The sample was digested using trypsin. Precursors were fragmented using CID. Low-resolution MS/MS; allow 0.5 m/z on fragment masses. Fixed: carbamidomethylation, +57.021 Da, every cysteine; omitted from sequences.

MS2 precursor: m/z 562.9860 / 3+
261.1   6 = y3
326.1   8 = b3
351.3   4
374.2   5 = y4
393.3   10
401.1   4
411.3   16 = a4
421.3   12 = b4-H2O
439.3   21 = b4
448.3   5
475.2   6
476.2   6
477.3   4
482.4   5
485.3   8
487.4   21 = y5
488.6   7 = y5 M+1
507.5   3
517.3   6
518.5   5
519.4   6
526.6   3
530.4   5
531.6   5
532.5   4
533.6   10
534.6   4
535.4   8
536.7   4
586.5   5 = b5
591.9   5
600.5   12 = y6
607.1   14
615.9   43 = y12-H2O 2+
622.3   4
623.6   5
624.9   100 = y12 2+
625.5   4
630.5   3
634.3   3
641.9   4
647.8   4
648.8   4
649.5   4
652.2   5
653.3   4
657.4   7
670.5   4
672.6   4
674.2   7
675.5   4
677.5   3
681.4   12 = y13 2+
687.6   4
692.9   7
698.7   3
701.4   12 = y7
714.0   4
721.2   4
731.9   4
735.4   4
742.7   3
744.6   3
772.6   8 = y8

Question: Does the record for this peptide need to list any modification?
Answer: Yes. Modification(s): cyclisation to pyroglutamate on the N-terminus.

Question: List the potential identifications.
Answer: [-17.0265]-QLTIFNSQATIIIGGK
Posterior probability: 99%

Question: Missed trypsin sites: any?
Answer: There are none.

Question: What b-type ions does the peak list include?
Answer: b3, b4 and b5.

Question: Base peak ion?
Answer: The annotation at m/z 624.9 is y12 2+, which stands for the last 12 residues (FNSQATIIIGGK), charge 2+.

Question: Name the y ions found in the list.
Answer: y3, y4, y5, y6, y7, y8, y12 and y13.